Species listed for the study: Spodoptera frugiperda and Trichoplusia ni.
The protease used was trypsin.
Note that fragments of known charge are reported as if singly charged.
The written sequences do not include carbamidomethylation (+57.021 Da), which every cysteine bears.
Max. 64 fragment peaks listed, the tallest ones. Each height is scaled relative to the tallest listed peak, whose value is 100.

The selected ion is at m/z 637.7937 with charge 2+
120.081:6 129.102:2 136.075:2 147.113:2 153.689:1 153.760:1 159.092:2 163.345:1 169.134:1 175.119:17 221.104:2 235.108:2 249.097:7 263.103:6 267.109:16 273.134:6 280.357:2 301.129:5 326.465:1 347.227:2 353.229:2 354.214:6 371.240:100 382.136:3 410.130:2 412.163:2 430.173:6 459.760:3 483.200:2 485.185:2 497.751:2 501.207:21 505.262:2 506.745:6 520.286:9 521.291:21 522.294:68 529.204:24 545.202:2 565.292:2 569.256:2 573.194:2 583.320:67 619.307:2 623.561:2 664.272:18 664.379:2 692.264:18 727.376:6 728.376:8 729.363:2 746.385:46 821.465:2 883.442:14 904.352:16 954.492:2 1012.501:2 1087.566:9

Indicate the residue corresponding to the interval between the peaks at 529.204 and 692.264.
The match is tyrosine (Y): gap 163.060, residue mass 163.063.

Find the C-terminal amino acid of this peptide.
It is arginine (R).

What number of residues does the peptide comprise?
Residue count: 10.

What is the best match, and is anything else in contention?
FDEHYPDPVR
ID confidence: 99%

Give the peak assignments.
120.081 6 imm. F
129.102 2 unknown
136.075 2 imm. Y
147.113 2 unknown
153.689 1 unknown
153.760 1 unknown
159.092 2 unknown
163.345 1 unknown
169.134 1 unknown
175.119 17 y1
221.104 2 unknown
235.108 2 a2
249.097 7 internal-EH-H2O
263.103 6 b2
267.109 16 internal-EH
273.134 6 internal-HY-CO
280.357 2 unknown
301.129 5 internal-HY
326.465 1 unknown
347.227 2 unknown
353.229 2 y3-H2O
354.214 6 y3-NH3
371.240 100 y3
382.136 3 internal-DEH
410.130 2 unknown
412.163 2 internal-EHY-H2O
430.173 6 internal-EHY
459.760 3 unknown
483.200 2 unknown
485.185 2 unknown
497.751 2 unknown
501.207 21 b8^2+
505.262 2 unknown
506.745 6 y8^2+
520.286 9 unknown
521.291 21 unknown
522.294 68 unknown
529.204 24 b4
545.202 2 internal-DEHY
565.292 2 unknown
569.256 2 unknown
573.194 2 unknown
583.320 67 y5
619.307 2 unknown
623.561 2 unknown
664.272 18 a5
664.379 2 unknown
692.264 18 b5
727.376 6 unknown
728.376 8 y6-H2O
729.363 2 y6-NH3
746.385 46 y6
821.465 2 unknown
883.442 14 y7
904.352 16 b7
954.492 2 unknown
1012.501 2 unknown
1087.566 9 unknown

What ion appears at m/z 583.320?
The peak at m/z 583.320 belongs to y5, i.e. the last 5 residues (PDPVR), charge 1+.

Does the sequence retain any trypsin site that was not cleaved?
Zero.

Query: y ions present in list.
y1, y3, y5, y6, y7 and y8.